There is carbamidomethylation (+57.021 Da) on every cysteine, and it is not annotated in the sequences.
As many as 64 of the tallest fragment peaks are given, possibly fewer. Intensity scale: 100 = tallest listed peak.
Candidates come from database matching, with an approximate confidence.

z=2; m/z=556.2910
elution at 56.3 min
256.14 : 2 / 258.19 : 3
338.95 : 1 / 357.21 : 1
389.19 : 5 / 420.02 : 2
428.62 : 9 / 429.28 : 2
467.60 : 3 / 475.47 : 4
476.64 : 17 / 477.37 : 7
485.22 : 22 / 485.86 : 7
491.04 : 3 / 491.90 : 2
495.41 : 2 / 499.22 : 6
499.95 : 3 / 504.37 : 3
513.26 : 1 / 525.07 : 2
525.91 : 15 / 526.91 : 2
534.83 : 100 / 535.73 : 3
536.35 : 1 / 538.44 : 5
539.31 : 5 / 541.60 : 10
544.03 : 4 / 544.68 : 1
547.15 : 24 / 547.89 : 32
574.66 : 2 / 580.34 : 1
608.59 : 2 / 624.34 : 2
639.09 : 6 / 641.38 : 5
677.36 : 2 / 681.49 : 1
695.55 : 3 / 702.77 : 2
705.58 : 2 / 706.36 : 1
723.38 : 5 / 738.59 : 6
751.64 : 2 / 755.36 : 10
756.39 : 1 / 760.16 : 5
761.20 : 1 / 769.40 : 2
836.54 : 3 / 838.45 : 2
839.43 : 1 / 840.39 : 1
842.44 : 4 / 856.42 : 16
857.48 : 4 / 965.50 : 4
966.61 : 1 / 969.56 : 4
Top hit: [Carbamyl]-VLTNHDLEK (0.80); or another sequence or form (0.20)
Annotation:
389.19 → y3
504.37 → y4
641.38 → y5
755.36 → y6
856.42 → y7
428.62 → y7(2+)
969.56 → y8
485.22 → y8(2+)
723.38 → b6
836.54 → b7
965.50 → b8
258.19 → y2-H2O
547.15 → precursor-H2O(2+)
756.39 → y6 13C
857.48 → y7 13C
966.61 → b8 13C

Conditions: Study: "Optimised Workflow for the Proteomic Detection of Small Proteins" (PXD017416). The analysed material came from Bacillus subtilis subsp. subtilis str. 168. Sample details: strain: 168 trp+; material: cells; extract: Lys-C digest; method: LTQ Orbitrap Elite, CID. Fragmentation | CID. Low-resolution MS/MS; allow 0.5 m/z on fragment masses.